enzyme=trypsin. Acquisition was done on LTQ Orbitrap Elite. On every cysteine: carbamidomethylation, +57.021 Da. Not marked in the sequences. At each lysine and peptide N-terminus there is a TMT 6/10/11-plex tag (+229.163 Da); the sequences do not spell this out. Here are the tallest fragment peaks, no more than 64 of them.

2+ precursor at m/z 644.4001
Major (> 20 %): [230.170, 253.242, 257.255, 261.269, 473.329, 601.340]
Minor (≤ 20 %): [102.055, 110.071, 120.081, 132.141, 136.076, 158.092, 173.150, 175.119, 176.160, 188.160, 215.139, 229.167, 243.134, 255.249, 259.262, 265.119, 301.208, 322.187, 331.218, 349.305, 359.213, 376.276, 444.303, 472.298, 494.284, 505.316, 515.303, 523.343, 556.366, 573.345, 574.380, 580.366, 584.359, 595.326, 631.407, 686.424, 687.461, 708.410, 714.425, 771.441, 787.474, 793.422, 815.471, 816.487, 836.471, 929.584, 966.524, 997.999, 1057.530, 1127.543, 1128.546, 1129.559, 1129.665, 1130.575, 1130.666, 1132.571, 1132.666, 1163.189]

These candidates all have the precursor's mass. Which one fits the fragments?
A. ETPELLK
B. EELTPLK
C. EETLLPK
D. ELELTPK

D fits best. Matching the b and y ions to the spectrum gives 3 for A, 5 for B, 5 for C and 10 for D.

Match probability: 99%
Annotated peaks: 102.06 -> E immonium | 230.17 -> tag ion | 331.22 -> a1 | 359.21 -> b1 | 376.28 -> y1 | 444.30 -> a2 | 472.30 -> b2 | 473.33 -> y2 | 556.37 -> y3-H2O | 573.35 -> a3 | 574.38 -> y3 | 601.34 -> b3 | 687.46 -> y4 | 714.43 -> b4 | 787.47 -> a5 | 815.47 -> b5 | 929.58 -> y6